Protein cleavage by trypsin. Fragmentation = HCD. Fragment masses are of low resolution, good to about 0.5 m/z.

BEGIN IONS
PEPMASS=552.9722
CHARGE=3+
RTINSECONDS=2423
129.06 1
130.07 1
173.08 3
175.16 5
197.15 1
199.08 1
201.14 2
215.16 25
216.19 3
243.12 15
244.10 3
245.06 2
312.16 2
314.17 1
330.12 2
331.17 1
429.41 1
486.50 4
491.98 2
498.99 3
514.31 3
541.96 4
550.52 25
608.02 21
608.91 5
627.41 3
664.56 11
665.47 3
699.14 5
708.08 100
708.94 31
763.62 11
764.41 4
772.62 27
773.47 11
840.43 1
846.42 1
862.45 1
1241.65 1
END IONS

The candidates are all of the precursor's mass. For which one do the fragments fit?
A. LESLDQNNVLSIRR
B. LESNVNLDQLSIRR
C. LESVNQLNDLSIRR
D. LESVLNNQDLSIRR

The answer is A, LESLDQNNVLSIRR. Tally of matched b and y ions: 11 for A, 7 for B, 8 for C and 9 for D.

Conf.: firm
Interpreted peaks: 175.16 is y(1), 215.16 is a(2), 243.12 is b(2), 312.16 is b(3)-H2O, 330.12 is b(3), 486.50 is y(8)++, 514.31 is y(4)-NH3, 550.52 is y(9)++, 608.02 is y(10)++, 627.41 is y(5)-NH3, 664.56 is y(11)++, 708.08 is y(12)++, 763.62 is y(13)-H2O++, 772.62 is y(13)++